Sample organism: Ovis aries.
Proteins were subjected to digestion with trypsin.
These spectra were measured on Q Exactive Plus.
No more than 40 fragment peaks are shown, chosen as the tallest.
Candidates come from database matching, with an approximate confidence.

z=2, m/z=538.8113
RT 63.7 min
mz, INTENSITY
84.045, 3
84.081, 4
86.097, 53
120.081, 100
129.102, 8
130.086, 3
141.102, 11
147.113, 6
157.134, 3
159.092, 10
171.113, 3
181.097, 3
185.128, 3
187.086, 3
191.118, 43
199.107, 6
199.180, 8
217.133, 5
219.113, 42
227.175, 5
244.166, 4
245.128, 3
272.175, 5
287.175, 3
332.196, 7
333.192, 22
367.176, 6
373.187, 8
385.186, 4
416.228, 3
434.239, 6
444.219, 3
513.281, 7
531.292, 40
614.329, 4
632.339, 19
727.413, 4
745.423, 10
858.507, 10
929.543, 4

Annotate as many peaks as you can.
147.11 (y1) | 333.19 (y2) | 434.24 (y3) | 531.29 (y4) | 632.34 (y5) | 745.42 (y6) | 858.51 (y7) | 929.54 (y8) | 219.11 (b2) | 332.20 (b3) | 129.10 (y1-H2O) | 130.09 (y1-NH3) | 416.23 (y3-H2O) | 513.28 (y4-H2O) | 614.33 (y5-H2O) | 727.41 (y6-H2O) | 191.12 (a2) | 157.13 (internal AL-CO) | 171.11 (internal TP-CO) | 181.10 (internal TP-H2O) | 185.13 (internal AL) | 199.11 (internal TP) | 199.18 (internal LL-CO) | 227.18 (internal LL) | 367.18 (internal PTW-H2O) | 385.19 (internal PTW) | 84.08 (Imm-K-NH3) | 86.10 (Imm-L/I) | 120.08 (Imm-F) | 159.09 (Imm-W)

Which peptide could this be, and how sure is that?
FALLTPTWK (0.99)

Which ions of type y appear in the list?
y1, y2, y3, y4, y5, y6, y7 and y8.